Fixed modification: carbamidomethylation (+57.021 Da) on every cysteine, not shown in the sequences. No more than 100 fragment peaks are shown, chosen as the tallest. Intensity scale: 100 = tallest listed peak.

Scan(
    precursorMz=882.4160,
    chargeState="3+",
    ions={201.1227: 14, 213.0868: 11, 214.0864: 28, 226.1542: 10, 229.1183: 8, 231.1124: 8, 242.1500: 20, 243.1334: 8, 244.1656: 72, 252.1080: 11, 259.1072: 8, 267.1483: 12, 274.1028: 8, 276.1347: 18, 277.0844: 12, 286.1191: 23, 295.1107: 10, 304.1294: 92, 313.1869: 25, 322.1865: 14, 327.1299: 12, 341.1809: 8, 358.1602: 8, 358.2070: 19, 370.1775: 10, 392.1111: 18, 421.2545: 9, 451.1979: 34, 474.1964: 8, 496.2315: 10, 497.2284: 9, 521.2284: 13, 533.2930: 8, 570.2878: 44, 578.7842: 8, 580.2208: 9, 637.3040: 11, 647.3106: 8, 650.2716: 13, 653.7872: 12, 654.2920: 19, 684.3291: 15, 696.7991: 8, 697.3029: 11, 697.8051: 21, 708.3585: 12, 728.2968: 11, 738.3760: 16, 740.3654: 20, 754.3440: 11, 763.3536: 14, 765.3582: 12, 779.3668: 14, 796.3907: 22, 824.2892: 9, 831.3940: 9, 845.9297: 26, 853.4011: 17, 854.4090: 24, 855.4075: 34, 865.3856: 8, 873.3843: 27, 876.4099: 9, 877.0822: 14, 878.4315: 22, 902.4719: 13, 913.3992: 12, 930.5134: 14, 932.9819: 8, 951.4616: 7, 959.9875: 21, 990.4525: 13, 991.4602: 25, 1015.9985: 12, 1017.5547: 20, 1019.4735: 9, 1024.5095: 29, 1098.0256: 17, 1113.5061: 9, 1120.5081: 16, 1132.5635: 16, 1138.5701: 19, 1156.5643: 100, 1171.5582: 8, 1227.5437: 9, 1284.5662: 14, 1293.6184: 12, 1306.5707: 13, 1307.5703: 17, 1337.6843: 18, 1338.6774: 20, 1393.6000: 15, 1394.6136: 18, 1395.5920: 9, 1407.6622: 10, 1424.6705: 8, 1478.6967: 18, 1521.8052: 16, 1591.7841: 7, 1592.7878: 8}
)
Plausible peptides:
- [+27.9949]-QFFM[+15.9949]EDIVLANHPDIFNPDNPK | probable, 90%
Modified residues: formylation on the N-terminus and oxidation on M4; Chemical formula: C120H173N29O37S; Theoretical neutral mass: 2644.2268 Da; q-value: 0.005; Taxon: Homo sapiens; Precursor neutral mass: 2644.226 Da; Order taken from the database: Q1-F2, P13-I15, P18-D19, P21-K22
Fragment assignments: 1156.56 = y10, 304.13 = b2, 244.17 = y2, 570.29 = y5, 451.20 = b3, 1024.51 = y18++, 845.93 = y15++, 286.12 = b2-H2O, 796.39 = y14++, 959.99 = y17++, 358.21 = y3, 1478.70 = y13, 276.13 = a2, 392.11 = int(M[+15.9949]ED), 1098.03 = y19++, 684.33 = y6, 201.12 = int(DI-CO), 902.47 = y16++, 990.45 = b8-CH4SO, 1016.00 = y18-NH3++, 277.08 = int(M[+15.9949]E), 1293.62 = y11, 327.13 = int(NPD), 252.11 = int(NH), 213.09 = int(PD), 295.11 = int(FM[+15.9949]), 1407.66 = y12, 226.15 = y2-H2O, 580.22 = b4-H2O, 876.41 = parent-H2O+++, 824.29 = b6-H2O, 831.39 = y7, 474.20 = int(FNPD), 1171.56 = y20++, 1592.79 = y14 isotope, 341.18 = y3-NH3, 578.78 = y10++, 358.16 = int(EDI), 229.12 = int(DI), 647.31 = y11++, 951.46 = y17-NH3++, 1591.78 = y14

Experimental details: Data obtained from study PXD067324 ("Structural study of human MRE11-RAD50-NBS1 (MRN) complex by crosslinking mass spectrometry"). Species: Homo sapiens. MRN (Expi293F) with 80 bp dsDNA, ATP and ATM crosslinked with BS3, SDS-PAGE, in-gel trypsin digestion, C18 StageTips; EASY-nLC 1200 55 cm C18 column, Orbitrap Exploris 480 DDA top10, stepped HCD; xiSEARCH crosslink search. Experimental condition: material: purified recombinant MRN complex with ATM and DNA; strain: Expi293F (expression host); treatment: BS3 crosslinking with 80 bp dsDNA, ATP and ATM; extract: in-gel trypsin digest. The peptides result from digestion with trypsin. The data come from Orbitrap Exploris 480. Charge deconvolution was applied to those fragments whose charge was readable.